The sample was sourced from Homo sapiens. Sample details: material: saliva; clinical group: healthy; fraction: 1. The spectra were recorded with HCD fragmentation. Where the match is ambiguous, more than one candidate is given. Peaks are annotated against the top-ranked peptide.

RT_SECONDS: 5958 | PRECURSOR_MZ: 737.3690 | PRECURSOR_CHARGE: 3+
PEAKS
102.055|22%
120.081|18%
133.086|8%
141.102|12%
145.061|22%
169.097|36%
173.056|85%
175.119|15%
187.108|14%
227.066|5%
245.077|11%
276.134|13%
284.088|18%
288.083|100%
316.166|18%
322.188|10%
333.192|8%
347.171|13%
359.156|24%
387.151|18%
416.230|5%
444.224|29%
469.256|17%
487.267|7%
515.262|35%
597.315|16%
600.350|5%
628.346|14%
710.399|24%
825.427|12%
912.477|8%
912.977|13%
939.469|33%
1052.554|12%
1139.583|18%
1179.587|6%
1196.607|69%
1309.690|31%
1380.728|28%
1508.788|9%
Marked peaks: 175.119: y1, 322.188: y2, 469.256: y3, 597.315: y4, 710.399: y5, 825.427: y6, 939.469: y7, 1052.554: y8, 1139.583: y9, 1196.607: y10, 1309.690: y11, 1380.728: y12, 1508.788: y13, 912.477: y16 2+, 173.056: b1, 288.083: b2, 387.151: b3, 1179.587: y10-NH3, 145.061: a1, 359.156: a3, 141.102: internal PA-CO, 169.097: internal PA, 276.134: internal FQ, 316.166: internal PAF, 347.171: internal AFQ, 444.224: internal PAFQ, 515.262: internal PAFQA, 628.346: internal PAFQAL, 102.055: imm. E, 120.081: imm. F, 912.977: y16 2+ isotope
ID: [Carbamyl]-EDVPAFQALGSLNDLQFFR
Conf.: high, 99%
Also possible: -
Modified residues: carbamylation on the N-terminus | Elemental formula: C100H148N26O31 | Bond coverage: 16 of 18 | Protein's organism: Homo sapiens | Observed mass: 2209.085 Da | Stretches of unproven order: P4-F6